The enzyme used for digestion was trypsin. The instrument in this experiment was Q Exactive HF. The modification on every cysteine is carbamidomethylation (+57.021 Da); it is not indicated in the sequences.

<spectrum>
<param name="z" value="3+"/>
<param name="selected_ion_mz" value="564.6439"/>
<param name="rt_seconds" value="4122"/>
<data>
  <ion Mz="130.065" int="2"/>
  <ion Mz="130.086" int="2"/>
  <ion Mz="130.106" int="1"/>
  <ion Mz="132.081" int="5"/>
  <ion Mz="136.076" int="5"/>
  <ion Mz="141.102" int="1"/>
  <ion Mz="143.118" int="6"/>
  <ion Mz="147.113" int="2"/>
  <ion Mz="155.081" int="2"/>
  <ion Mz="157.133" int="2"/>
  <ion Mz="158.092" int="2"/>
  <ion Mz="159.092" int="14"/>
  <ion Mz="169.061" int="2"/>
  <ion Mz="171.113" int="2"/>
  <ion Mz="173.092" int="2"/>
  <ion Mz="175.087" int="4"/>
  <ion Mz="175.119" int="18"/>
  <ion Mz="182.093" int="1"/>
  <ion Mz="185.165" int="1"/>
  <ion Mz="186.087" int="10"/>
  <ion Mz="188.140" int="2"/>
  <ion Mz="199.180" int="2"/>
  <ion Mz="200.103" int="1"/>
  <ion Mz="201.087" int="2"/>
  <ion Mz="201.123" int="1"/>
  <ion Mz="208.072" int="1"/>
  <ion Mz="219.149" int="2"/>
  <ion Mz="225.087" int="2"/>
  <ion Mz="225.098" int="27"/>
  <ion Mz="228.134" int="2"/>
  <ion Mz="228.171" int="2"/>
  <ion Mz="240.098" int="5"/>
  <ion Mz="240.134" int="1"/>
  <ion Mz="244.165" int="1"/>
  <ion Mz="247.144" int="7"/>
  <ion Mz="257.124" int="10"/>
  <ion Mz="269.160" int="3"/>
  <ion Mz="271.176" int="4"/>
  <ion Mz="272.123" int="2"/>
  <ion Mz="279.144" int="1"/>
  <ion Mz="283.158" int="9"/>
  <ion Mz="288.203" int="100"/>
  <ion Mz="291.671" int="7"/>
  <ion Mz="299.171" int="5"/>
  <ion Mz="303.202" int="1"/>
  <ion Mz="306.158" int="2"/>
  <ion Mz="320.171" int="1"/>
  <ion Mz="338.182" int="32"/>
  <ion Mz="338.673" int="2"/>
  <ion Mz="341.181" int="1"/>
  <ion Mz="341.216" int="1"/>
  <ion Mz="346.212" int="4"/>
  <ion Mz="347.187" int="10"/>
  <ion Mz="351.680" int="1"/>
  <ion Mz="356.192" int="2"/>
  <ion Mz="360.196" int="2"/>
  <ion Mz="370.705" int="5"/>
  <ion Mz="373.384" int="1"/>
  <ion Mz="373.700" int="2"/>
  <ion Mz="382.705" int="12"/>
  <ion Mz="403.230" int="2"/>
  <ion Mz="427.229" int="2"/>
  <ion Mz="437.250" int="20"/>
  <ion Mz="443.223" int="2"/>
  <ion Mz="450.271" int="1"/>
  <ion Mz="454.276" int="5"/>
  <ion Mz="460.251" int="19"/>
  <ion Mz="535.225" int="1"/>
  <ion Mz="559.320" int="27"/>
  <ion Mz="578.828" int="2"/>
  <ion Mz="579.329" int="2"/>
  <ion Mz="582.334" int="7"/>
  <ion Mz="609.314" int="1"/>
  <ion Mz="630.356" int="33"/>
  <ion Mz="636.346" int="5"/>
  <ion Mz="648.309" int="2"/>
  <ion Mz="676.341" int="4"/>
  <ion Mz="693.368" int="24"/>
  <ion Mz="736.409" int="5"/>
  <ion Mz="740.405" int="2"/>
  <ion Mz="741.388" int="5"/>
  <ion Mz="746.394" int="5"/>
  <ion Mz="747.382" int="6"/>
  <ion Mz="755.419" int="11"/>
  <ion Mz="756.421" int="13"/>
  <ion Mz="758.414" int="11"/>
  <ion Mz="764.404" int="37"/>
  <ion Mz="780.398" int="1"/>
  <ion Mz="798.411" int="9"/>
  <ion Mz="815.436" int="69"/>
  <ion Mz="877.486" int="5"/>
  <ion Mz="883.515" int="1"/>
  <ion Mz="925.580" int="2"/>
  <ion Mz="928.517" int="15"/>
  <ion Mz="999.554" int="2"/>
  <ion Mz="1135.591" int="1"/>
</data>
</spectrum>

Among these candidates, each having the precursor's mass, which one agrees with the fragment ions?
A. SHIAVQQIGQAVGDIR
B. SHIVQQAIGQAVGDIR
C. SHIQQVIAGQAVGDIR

B
Totals of matched b and y ions: 15 for A, 19 for B and 14 for C.

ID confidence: 0.99
Identified fragments: y1+ at 175.119, y2+ at 288.203, y3+ at 403.230, y4+ at 460.251, y5+ at 559.320, y6+ at 630.356, y7+ at 758.414, y8+ at 815.436, y9+ at 928.517, y10+ at 999.554, b2+ at 225.098, b3+ at 338.182, b4+ at 437.250, b5++ at 283.158, b6+ at 693.368, b6++ at 347.187, b7+ at 764.404, b7++ at 382.705, b8+ at 877.486, y1-NH3+ at 158.092, y2-NH3+ at 271.176, y4-NH3+ at 443.223, y7-H2O+ at 740.405, y7-NH3+ at 741.388, y7-H2O++ at 370.705, y8-NH3+ at 798.411, b3-H2O+ at 320.171, b6-NH3+ at 676.341, b6-NH3++ at 338.673, b7-H2O+ at 746.394, b7-NH3+ at 747.382, b7-H2O++ at 373.700, b13-H2O++ at 636.346, a7+ at 736.409, int IG-CO at 143.118, int IG at 171.113, int GQ at 186.087, int QA at 200.103, int VQ at 228.134, int QQ at 257.124, int VGD at 272.123, int IGQ at 299.171, int IVQ at 341.216, int VQQ at 356.192, int VQQA at 427.229